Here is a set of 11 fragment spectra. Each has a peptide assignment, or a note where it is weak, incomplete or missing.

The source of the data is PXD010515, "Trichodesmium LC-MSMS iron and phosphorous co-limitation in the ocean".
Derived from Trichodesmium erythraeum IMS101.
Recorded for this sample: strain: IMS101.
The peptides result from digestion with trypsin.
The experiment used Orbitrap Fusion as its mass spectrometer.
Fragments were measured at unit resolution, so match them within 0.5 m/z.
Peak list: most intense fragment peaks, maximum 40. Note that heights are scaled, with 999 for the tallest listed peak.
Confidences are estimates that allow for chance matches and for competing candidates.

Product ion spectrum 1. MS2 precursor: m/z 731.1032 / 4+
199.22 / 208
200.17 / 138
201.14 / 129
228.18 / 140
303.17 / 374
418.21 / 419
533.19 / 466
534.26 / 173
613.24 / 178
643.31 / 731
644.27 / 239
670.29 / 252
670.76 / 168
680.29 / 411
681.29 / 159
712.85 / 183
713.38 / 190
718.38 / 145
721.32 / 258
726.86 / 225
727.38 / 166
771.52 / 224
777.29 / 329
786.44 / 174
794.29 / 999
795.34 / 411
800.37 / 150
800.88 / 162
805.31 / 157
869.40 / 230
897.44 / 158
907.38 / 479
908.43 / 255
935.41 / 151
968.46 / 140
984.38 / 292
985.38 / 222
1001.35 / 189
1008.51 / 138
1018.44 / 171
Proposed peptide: LRDEEPEDKLNIFEGTQLNFDN[Deamidated]GAR (98%)
Elemental formula: C125H193N35O46
Monoisotopic mass: 2920.3839 Da
Precursor mass error: -0.1 ppm
Cleavages seen: 12 of 24
From protein: Hemolysin-type calcium-binding region (Tery_0424, Q119E0)
Matched peaks:
- y2-18, 228.18
- y3, 303.17
- y4, 418.21
- y5, 533.19
- y5+i, 534.26
- b10(2+), 613.24
- b5, 643.31
- b5+i, 644.27
- b11(2+), 670.29
- y6, 680.29
- y6+i, 681.29
- y7-17, 777.29
- y7, 794.29
- y7+i, 795.34
- b13(2+), 800.88
- b7, 869.40
- y8, 907.38
- y8+i, 908.43
- b16-17(2+) or b16-18(2+), 935.41
- b8, 984.38
- b8+i, 985.38

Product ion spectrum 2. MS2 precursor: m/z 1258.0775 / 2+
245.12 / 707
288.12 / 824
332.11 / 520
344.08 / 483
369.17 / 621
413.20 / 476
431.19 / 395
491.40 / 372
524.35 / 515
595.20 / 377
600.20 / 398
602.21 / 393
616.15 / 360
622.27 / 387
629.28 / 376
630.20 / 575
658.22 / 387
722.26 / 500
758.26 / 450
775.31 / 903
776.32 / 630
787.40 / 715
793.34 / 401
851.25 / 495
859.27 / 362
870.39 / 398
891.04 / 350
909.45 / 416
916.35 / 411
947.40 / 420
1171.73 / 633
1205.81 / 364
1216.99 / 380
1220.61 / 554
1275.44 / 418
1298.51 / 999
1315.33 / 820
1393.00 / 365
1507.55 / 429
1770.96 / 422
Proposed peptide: SANPM[Oxidation]VFC[Carbamidomethyl]GLFPTDADQFPDLR with an M+1 precursor (30%)
Matched peaks:
- a3, 245.12
- y2, 288.12
- b6, 616.15
- y6, 775.31

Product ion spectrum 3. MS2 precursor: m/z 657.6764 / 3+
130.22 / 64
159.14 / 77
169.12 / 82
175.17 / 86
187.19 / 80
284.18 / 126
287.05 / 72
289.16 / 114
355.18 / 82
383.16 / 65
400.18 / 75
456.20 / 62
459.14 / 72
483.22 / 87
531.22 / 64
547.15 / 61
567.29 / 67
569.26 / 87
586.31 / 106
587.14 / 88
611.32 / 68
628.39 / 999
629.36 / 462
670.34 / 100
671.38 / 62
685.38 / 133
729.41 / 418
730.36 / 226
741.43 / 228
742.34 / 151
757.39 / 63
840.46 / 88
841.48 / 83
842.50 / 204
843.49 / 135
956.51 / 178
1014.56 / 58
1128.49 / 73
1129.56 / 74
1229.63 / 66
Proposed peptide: TTQQSPVSSSQVATTIAHK (90%)
Elemental formula: C82H139N25O31
Monoisotopic mass: 1970.0069 Da
Precursor mass error: +0.2 ppm
Cleavages seen: 8 of 18
From protein: Carboxysome assembly protein CcmM (Tery_3849, Q10XY3)
Matched peaks:
- a2, 175.17
- y2, 284.18
- y3, 355.18
- b4, 459.14
- y5, 569.26
- y6, 670.34
- y7, 741.43
- y15(2+), 757.39
- y8, 840.46
- y12, 1229.63

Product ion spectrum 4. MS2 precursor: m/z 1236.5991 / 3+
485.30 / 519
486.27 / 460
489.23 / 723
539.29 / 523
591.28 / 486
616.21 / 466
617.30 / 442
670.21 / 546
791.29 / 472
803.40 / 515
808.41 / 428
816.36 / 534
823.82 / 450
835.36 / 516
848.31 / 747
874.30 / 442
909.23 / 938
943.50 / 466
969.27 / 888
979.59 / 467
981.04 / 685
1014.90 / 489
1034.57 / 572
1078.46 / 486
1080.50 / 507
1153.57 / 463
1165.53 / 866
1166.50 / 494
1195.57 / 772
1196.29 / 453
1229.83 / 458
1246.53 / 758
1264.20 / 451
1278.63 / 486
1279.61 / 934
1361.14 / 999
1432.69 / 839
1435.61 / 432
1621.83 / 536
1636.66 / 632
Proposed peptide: STDGKYDVITDGETYSGYDYVVISTGLHGEPVIR with an M+1 precursor (90%)
Elemental formula: C164H248N40O58
Monoisotopic mass: 3705.7686 Da
Cleavages seen: 8 of 33
From protein: 4-hydroxybenzoate brominase (decarboxylating) (Tery_3826, Q10Y04)
Matched peaks:
- b5, 489.23
- y6, 670.21
- y27(3+), 981.04
- b19(2+), 1034.57
- y10, 1078.46
- b10, 1080.50
- y11 or b21(2+), 1165.53
- b11, 1195.57
- y12, 1278.63

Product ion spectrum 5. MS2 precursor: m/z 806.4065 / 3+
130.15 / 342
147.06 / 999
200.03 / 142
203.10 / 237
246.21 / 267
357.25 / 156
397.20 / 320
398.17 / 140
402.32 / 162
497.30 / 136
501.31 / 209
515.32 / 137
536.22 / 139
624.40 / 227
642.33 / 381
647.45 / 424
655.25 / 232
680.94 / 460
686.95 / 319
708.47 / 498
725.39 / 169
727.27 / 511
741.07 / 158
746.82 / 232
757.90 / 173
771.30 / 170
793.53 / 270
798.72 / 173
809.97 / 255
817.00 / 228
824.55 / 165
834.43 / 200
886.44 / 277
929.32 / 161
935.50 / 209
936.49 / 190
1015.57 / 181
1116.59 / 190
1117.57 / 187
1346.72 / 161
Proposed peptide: TTAQLNKEETTETEAKPAVEVQ (99%)
Elemental formula: C101H169N27O41
Monoisotopic mass: 2416.1969 Da
Precursor mass error: +0.3 ppm
Cleavages seen: 11 of 21
From protein: ATP-binding region, ATPase-like (Tery_4127, Q10X89)
Matched peaks:
- y1, 147.06
- b2, 203.10
- y2, 246.21
- y3-18, 357.25
- b4, 402.32
- b5-18, 497.30
- b5, 515.32
- y10(2+), 536.22
- y6-18, 624.40
- y6, 642.33
- b15(2+), 824.55
- b8, 886.44
- b9, 1015.57
- b10, 1116.59
- b12, 1346.72

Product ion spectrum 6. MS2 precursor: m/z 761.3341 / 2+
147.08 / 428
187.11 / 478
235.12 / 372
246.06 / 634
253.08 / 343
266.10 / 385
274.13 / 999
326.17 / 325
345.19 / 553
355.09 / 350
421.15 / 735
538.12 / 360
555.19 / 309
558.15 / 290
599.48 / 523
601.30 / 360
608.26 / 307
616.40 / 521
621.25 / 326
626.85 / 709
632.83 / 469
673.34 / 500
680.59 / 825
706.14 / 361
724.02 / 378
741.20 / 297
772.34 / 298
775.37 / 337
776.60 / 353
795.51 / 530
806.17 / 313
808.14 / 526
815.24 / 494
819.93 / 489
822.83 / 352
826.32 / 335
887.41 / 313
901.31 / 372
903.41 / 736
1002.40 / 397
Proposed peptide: SWFVTC[Carbamidomethyl]VSMGNPH (99%)
Elemental formula: C67H96N18O19S2
Monoisotopic mass: 1520.6541 Da
Precursor mass error: -0.3 ppm
Cleavages seen: 7 of 12
From protein: Diaminopimelate epimerase (dapF, Q116P1)
Matched peaks:
- y2-18, 235.12
- a2, 246.06
- y2, 253.08
- b2, 274.13
- b3, 421.15
- y5, 555.19
- b5, 621.25
- y7, 741.20
- y8, 901.31
- y9, 1002.40

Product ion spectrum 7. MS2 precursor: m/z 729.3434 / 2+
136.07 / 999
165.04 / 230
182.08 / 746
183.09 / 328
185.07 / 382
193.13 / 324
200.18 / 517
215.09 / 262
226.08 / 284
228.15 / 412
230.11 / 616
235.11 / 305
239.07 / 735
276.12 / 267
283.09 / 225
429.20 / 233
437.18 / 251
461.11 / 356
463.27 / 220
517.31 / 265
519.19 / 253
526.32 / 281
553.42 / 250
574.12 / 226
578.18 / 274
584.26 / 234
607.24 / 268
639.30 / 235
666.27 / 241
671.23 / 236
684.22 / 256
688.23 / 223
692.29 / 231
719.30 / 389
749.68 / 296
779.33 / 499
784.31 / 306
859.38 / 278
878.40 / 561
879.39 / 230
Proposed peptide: NLTEDDLYAIAGY (70%)
Matched peaks:
- immonium Y, 136.07
- y1, 182.08
- a2, 200.18
- b2, 228.15
- y2, 239.07
- b6-17, 671.23
- b6, 688.23

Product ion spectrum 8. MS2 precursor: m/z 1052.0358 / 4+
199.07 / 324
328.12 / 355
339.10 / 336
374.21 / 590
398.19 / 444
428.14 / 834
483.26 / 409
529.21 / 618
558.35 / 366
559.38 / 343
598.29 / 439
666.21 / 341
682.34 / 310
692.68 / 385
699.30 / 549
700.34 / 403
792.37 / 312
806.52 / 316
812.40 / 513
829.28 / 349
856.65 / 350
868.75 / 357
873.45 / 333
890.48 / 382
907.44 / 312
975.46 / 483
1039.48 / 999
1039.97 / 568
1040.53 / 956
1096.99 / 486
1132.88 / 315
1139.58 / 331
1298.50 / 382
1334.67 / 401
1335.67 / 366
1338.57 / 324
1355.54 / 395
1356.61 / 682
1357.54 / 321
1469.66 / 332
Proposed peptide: LLM[Oxidation]LASNNVLSPATGRPIITPSQDMVLGC[Carbamidomethyl]YYLTAENHK with an M+1 precursor (35%)
Matched peaks:
- a2, 199.07
- b3, 374.21
- y3, 398.19
- b5, 558.35
- y5, 598.29
- y6, 699.30
- y7, 812.40
- b8, 873.45
- y15(2+), 907.44
- y8, 975.46
- b20(2+), 1039.97
- y10, 1298.50
- y11, 1355.54

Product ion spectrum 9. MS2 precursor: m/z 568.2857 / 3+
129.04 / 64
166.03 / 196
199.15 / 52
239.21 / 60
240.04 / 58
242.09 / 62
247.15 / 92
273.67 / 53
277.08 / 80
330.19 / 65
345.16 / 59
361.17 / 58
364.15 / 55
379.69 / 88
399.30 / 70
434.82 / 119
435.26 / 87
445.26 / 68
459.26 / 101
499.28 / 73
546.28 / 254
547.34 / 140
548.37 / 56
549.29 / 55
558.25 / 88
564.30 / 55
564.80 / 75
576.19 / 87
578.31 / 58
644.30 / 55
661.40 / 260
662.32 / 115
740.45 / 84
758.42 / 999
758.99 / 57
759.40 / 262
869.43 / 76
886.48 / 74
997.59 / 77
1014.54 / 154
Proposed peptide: VM[Oxidation]ESLIQQPN[Deamidated]GKGER (90%)
Elemental formula: C70H119N21O26S
Monoisotopic mass: 1701.8356 Da
Precursor mass error: -0.2 ppm
Cleavages seen: 8 of 14
From protein: Carboxysome assembly protein CcmM (Tery_3849, Q10XY3)
Matched peaks:
- b2, 247.15
- y5(2+), 273.67
- y3, 361.17
- y7(2+), 379.69
- y8-18(2+), 434.82
- b4-18, 445.26
- y5, 546.28
- b5-18, 558.25
- y10(2+), 564.30
- b5, 576.19
- y6-17, 644.30
- y6, 661.40
- y6+i, 662.32
- y7-18, 740.45
- y7, 758.42
- y8-17, 869.43
- y8, 886.48
- y9-17, 997.59
- y9, 1014.54

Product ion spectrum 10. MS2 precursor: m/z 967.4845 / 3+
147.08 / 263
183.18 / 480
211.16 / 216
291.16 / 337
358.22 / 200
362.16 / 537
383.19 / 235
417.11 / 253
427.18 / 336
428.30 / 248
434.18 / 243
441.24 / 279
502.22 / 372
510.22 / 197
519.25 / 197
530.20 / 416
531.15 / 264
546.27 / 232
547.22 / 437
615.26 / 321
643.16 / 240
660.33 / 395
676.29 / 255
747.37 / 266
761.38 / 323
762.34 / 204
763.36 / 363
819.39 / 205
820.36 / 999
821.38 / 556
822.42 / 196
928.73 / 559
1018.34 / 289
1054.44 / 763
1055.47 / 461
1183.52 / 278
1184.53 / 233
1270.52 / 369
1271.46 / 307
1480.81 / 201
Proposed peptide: N[Deamidated]GFNLLSKPM[Oxidation]LSTPLSESFGSSNIASGK (80%); NGFN[Deamidated]LLSKPM[Oxidation]LSTPLSESFGSSNIASGK (15%)
From protein: S-layer-like region (Tery_1054, Q116Z9)
Matched peaks under the best match:
- y1, 147.08
- y3, 291.16
- y4, 362.16
- b4-17, 417.11
- b4, 434.18
- a5, 519.25
- b5-17, 530.20
- b5, 547.22
- b6, 660.33
- y7, 676.29
- b7, 747.37
- y8, 763.36
- y9, 820.36
- y9+i, 821.38
- y11, 1054.44
- y11+i, 1055.47
- y12, 1183.52
- y12+i, 1184.53
- y13, 1270.52
- y13+i, 1271.46
- y15, 1480.81

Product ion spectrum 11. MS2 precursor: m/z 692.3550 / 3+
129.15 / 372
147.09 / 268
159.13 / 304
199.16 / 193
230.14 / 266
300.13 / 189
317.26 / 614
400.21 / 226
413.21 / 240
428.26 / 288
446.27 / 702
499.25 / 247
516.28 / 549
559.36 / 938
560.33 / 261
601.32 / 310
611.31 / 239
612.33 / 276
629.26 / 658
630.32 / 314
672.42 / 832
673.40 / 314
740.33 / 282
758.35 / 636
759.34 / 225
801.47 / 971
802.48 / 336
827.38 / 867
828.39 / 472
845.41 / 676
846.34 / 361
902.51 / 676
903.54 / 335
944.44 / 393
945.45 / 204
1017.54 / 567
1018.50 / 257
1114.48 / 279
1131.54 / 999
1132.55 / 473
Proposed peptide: KTN[Deamidated]GNIESVNDTEIIEGIK (70%); KTNGN[Deamidated]IESVNDTEIIEGIK (25%)
From protein: Threonine synthase (Tery_4348, Q10WN4)
Matched peaks under the best match:
- y1-18, 129.15
- y1, 147.09
- y3(2+), 159.13
- b2, 230.14
- y3-17, 300.13
- y3, 317.26
- y4-18, 428.26
- y4, 446.27
- b5-17, 499.25
- b5, 516.28
- y5, 559.36
- y5+i, 560.33
- b6-18, 611.31
- b6-17, 612.33
- b6, 629.26
- b6+i, 630.32
- y6, 672.42
- y6+i, 673.40
- b7-18, 740.33
- b7, 758.35
- b7+i, 759.34
- y7, 801.47
- y7+i, 802.48
- b8-18, 827.38
- b8-18+i, 828.39
- b8, 845.41
- b8+i, 846.34
- y8, 902.51
- y8+i, 903.54
- b9, 944.44
- b9+i, 945.45
- y9, 1017.54
- y9+i, 1018.50
- y10-17, 1114.48
- y10, 1131.54
- y10+i, 1132.55